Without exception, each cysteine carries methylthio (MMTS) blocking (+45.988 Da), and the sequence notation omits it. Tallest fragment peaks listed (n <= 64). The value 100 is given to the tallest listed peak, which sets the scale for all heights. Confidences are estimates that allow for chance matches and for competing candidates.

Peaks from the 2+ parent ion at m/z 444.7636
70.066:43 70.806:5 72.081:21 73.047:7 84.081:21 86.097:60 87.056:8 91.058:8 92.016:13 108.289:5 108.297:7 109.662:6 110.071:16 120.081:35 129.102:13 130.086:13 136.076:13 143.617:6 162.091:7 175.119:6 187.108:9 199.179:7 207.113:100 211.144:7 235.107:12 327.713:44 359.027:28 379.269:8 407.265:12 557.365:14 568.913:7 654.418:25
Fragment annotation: 557.365 = y5, 654.418 = y6, 327.713 = y6^2, 235.107 = b2, 129.102 = y1-18, 130.086 = y1-17, 207.113 = a2, 211.144 = int(PL), 407.265 = int(PPLV), 70.066 = immonium P, 72.081 = immonium V, 84.081 = immonium K-17, 86.097 = immonium L/I, 120.081 = immonium F
Proposed peptides: {"SFPPLVTK": 0.80}
Observed mass: 887.513 Da

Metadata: Derived from Diaphorina citri. The peptides come from proteins digested with trypsin. Source instrument: Q Exactive.